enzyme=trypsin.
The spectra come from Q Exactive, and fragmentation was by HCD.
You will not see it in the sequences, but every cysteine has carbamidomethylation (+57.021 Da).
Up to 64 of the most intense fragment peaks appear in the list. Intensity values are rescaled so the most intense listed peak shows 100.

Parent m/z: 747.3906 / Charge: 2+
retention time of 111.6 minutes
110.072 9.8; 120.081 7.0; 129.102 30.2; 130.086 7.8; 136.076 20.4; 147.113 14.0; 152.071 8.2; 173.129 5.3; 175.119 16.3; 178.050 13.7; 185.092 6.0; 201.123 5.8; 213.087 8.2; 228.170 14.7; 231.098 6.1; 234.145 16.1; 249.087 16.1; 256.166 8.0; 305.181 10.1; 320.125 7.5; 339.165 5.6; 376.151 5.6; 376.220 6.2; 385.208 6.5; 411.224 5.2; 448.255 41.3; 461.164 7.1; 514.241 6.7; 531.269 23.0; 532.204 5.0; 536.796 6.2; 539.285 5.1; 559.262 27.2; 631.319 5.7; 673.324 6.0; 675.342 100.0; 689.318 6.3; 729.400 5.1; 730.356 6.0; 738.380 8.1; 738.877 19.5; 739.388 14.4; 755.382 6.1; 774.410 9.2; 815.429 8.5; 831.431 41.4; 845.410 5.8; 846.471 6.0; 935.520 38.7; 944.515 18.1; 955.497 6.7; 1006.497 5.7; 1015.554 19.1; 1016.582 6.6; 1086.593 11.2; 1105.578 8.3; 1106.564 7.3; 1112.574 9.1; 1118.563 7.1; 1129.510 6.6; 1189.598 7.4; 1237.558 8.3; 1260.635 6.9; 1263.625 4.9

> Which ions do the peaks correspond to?
935.520 [y9+]; 129.102 [y1-H2O+]; 559.262 [b5+]; 531.269 [a5+]; 136.076 [immonium Y]; 738.877 [parent-NH3++]; 234.145 [y2+]; 147.113 [y1+]; 305.181 [y3+]; 110.072 [immonium H]; 738.380 [parent-H2O++]; 130.086 [y1-NH3+]; 1189.598 [b11+]; 1118.563 [b10+]; 1260.635 [b12+]; 955.497 [b9+]; 536.796 [y10++]; 376.220 [y4+]; 755.382 [b7+]; 411.224 [y8-NH3++]; 539.285 [y5+]

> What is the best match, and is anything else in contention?
[Gln->pyro-Glu]-QPVNHPVSLYAASK, probability 0.99

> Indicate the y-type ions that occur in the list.
y1, y2, y3, y4, y5, y9 and y10.

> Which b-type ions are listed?
b5, b7, b9, b10, b11 and b12.